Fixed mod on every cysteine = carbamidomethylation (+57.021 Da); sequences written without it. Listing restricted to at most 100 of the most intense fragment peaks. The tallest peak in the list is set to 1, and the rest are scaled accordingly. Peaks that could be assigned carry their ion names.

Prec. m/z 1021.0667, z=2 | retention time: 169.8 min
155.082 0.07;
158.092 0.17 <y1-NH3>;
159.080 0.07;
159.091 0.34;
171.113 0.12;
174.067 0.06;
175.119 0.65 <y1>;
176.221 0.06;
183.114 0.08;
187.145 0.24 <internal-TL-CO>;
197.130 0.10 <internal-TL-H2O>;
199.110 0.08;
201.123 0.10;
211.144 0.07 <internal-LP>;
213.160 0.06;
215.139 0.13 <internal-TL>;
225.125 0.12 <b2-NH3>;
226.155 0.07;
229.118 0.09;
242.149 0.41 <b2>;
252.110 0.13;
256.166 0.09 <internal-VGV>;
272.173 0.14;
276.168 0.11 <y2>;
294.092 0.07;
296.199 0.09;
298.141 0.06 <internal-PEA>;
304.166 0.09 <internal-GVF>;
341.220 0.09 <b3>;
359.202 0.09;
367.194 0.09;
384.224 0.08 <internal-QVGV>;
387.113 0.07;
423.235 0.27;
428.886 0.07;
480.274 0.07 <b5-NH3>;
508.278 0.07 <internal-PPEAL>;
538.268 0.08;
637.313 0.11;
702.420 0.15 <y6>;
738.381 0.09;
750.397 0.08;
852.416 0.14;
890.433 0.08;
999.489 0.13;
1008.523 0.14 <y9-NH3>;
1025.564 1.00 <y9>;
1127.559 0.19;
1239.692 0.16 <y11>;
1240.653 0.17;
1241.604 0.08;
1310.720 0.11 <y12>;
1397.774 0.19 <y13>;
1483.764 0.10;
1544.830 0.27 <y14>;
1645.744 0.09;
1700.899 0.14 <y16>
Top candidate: LQVGVFSATLPPEALEITR
How sure: 99%
Mods: none | Elemental formula: C93H153N23O28 | Share of listed intensity explained: 57% | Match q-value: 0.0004 | Taxon: Chlamydomonas reinhardtii | Residues the ladder does not order: L1-Q2, G4-V5, T9-L10, P11-E13, A14-I17

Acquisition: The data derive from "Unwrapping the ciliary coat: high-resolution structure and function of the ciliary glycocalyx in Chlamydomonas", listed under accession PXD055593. The sample was taken from Chlamydomonas reinhardtii. The sample: strain: M32; genotype: wild type; material: isolated cilia. Digestion enzyme: trypsin. Acquisition: HCD on Q Exactive HF.